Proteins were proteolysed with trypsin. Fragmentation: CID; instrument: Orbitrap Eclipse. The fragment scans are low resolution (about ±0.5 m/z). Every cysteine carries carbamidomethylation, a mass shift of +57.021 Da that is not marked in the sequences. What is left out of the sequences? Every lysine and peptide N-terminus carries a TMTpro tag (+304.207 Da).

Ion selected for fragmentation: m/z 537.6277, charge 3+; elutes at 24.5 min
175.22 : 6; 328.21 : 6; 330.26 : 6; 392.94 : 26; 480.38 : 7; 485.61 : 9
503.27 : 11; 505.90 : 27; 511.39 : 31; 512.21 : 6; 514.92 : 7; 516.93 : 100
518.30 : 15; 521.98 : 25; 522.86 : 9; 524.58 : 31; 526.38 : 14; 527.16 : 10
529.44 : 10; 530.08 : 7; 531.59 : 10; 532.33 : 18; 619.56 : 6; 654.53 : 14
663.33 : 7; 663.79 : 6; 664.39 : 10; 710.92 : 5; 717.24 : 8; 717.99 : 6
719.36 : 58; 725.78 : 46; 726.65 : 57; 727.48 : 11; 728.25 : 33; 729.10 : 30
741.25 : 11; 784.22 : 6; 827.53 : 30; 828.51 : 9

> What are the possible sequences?
#1 GRHEPGLGGAAER (confidence 95%)

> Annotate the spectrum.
{"y1": 175.22, "b4^2": 392.94, "y5": 503.27, "b2": 518.30, "b7^2": 526.38, "parent-H2O^3": 531.59, "b11^2": 654.53, "b12^2": 719.36, "y9": 827.53, "y9 iso1": 828.51}

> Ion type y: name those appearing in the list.
y1, y5 and y9.

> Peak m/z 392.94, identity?
m/z 392.94 corresponds to b4^2, i.e. the first 4 residues (GRHE), charge 2+.

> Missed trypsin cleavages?
Missed cleavage count: 1; located after R2.

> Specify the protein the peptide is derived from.
Telomeric repeat-binding factor 2 (Terf2, O35144), residues 74 to 86.